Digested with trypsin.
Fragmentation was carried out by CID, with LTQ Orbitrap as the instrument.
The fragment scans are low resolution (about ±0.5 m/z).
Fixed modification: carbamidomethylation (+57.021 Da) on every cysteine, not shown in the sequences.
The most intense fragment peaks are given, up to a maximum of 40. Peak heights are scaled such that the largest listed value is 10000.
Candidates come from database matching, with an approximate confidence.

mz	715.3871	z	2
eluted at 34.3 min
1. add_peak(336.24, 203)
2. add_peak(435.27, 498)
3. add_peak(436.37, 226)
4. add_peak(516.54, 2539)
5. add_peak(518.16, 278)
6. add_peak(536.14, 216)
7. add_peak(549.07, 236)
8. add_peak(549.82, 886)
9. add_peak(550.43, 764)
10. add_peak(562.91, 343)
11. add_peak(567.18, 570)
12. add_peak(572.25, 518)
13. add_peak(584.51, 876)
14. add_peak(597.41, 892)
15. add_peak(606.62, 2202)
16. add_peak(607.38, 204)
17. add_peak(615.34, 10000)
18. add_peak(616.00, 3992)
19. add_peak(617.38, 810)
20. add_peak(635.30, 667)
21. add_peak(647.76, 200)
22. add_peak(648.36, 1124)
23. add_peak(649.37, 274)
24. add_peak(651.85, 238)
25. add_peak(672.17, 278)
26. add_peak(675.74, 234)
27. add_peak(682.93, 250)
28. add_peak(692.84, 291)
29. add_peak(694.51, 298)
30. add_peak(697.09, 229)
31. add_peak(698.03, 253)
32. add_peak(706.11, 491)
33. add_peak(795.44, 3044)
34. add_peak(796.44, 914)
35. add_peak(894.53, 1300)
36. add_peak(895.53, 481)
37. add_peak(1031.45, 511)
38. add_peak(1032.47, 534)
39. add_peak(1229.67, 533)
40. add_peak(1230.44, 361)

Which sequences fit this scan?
{"SLPTHVFCSILR": "99%"}

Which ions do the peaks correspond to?
615.34 y10++
795.44 y6+
516.54 y8++
606.62 y10-H2O++
894.53 y7+
648.36 y5+
796.44 y6+ 13C
617.38 b6-H2O+
635.30 b6+
1229.67 y10+
1031.45 y8+
895.53 y7+ 13C
518.16 b5-H2O+
649.37 y5+ 13C

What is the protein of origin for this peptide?
RNA helicase (Tb05.45E22.770, Q57Z07), residues 507 to 518.